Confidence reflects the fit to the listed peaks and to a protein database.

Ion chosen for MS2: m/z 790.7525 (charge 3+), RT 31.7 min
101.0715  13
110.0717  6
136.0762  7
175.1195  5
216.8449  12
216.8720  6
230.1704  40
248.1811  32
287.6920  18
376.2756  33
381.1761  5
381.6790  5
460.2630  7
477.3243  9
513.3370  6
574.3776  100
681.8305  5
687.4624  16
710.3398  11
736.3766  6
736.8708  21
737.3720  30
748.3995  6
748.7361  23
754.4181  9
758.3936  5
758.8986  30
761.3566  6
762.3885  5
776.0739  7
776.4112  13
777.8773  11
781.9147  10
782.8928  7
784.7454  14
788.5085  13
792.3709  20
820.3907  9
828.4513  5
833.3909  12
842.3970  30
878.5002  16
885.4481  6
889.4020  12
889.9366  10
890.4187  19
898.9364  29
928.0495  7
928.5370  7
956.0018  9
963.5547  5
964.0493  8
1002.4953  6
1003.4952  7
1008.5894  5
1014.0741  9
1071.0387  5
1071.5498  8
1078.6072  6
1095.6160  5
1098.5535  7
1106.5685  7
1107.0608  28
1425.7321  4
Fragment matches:
- 376.2756: y1
- 477.3243: y2
- 574.3776: y3
- 287.6920: y3++
- 687.4624: y4
- 788.5085: y5
- 1008.5894: y7
- 1095.6160: y8
- 956.0018: y14++
- 460.2630: b2
- 681.8305: b9++
- 710.3398: b10++
- 842.3970: b12++
- 898.9364: b13++
- 1078.6072: y8-NH3
- 1098.5535: b7-NH3
- 833.3909: b12-H2O++
- 889.9366: b13-H2O++
- 890.4187: b13-NH3++
- 784.7454: precursor-H2O+++
- 101.0715: imm(Q)
- 136.0762: imm(Y)
- 230.1704: tag ion
Interpretation: (tmt)-TEEREIQC(cam)SGYTLPTK(tmt)
Confidence: 99%
Formula: C96[13C]8H170N24[15N]2O34S
Calculated monoisotopic mass: 2369.2303 Da
Precursor error: +2.3 ppm
Explained intensity: 49%
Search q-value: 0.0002
Protein match: Cartilage intermediate layer protein (Cilp, A0ABK0LIQ2)
Position in protein: 460-475
Protein's organism: Rattus norvegicus
Measured neutral mass: 2369.236 Da

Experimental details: Organism of origin: Rattus norvegicus. Conditions of this sample: material: adenohypophysis; multiplexed conditions: negative control and GnRH (gonadorelin) treated. Proteins were digested with trypsin. The fragmentation method was HCD, and the measurements were made on Q Exactive HF.